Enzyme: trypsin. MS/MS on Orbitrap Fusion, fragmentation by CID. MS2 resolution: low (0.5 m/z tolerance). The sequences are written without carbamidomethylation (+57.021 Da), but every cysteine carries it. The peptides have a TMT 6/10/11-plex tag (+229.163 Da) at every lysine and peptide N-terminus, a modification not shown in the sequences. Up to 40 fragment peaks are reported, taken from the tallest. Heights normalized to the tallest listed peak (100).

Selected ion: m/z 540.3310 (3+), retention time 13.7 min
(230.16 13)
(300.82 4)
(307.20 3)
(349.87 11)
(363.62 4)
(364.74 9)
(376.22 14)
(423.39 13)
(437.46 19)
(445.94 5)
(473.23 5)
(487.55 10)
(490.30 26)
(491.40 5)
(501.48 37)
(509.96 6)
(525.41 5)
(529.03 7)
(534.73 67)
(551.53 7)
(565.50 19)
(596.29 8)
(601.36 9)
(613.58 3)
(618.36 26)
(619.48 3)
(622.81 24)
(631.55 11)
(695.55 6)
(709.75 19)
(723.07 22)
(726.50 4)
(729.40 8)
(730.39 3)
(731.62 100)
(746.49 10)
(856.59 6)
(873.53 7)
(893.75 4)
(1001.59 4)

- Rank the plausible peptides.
  RINLFQQNK - firm, 99%

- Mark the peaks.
  * 534.73 = precursor-H2O(3+)
* 501.48 = b6(2+)
* 490.30 = y2
* 618.36 = y3
* 622.81 = b8(2+)
* 565.50 = b7(2+)
* 437.46 = b5(2+)
* 376.22 = y1
* 746.49 = y4
* 601.36 = y3-NH3
* 729.40 = y4-NH3
* 596.29 = b3-NH3
* 873.53 = b5
* 856.59 = b5-NH3
* 473.23 = y2-NH3
* 491.40 = y2 M+1
* 726.50 = b4
* 1001.59 = b6
* 307.20 = b3(2+)
* 619.48 = y3 M+1
* 730.39 = y4-NH3 M+1